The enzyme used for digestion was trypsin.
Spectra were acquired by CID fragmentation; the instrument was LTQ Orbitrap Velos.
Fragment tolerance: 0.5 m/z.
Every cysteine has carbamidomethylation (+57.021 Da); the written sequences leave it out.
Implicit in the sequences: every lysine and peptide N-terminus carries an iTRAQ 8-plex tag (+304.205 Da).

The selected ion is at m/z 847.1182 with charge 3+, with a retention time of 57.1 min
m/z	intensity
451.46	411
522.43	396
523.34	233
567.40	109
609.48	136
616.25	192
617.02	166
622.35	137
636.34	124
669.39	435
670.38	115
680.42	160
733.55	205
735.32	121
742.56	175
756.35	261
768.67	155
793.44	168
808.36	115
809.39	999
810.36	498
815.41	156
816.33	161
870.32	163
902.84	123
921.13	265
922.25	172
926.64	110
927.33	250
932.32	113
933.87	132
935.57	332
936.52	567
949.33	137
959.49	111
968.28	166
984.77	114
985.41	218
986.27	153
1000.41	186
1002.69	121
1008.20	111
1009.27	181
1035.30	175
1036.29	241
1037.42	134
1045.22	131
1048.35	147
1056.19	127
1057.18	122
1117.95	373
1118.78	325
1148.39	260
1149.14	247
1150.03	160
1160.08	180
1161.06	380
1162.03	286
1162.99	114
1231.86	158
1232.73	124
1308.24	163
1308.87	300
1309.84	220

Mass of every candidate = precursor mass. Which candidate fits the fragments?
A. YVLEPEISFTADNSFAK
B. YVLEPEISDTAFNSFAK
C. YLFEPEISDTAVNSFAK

YVLEPEISFTADNSFAK (A). The b and y ions that match come to 13 for A, 11 for B and 7 for C.

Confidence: 0.99
Ions assigned: 451.46 is y1; 522.43 is y2; 669.39 is y3; 756.35 is y4; 870.32 is y5; 985.41 is y6; 567.40 is b2; 680.42 is b3; 809.39 is b4; 742.56 is b10++; 1045.22 is b16++; 609.48 is b8-H2O++; 733.55 is b10-H2O++; 670.38 is y3 iso1; 810.36 is b4 iso1; 986.27 is y6 iso1